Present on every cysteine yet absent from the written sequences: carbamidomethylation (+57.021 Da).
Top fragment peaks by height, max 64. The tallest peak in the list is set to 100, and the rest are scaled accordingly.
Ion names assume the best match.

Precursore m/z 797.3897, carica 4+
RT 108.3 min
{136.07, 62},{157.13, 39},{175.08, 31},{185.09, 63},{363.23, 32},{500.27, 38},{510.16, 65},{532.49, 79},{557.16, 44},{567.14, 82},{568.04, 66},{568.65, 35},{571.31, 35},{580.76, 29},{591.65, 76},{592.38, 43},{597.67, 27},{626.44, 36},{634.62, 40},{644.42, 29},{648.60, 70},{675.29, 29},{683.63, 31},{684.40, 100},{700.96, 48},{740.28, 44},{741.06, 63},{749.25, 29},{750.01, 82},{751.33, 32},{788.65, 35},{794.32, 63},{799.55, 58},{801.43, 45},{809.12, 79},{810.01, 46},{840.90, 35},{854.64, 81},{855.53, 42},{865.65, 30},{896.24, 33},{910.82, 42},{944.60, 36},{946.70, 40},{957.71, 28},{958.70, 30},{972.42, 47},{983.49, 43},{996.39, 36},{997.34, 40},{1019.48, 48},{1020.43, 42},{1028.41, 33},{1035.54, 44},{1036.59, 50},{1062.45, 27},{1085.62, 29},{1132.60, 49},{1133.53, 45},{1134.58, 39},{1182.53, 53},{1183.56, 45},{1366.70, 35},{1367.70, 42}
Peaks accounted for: {"363.23": "y3", "794.32": "y7", "1028.41": "y9", "1085.62": "y10", "749.25": "y14(2+)", "532.49": "y15(3+)", "854.64": "y16(2+)", "910.82": "y17(2+)", "946.70": "y18(2+)", "958.70": "y27(3+)", "185.09": "b2", "500.27": "b5", "571.31": "b6", "1019.48": "b10", "1366.70": "b13", "157.13": "a2", "1182.53": "b11 or y22(2+)", "136.07": "Imm-Y"}
Leading candidate: SPEEGAETPVYLALLPPDAEGPHGQFVSEK plus a sodium ion in place of a proton (+21.982 Da), site not determined, 0.90
Protein match: Carbonyl reductase [NADPH] 1 (CBR1, P16152)
Protein positions: 243-272
Protein's organism: Homo sapiens
Measured neutral mass: 3185.530 Da

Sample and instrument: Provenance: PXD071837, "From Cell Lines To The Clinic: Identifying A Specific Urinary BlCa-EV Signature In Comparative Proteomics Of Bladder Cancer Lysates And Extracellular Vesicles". Organism: Homo sapiens. Enzyme used for proteolysis: trypsin. Peptides were fragmented with HCD and the spectra were recorded on Orbitrap Eclipse. The fragment scans are low resolution (about ±0.5 m/z).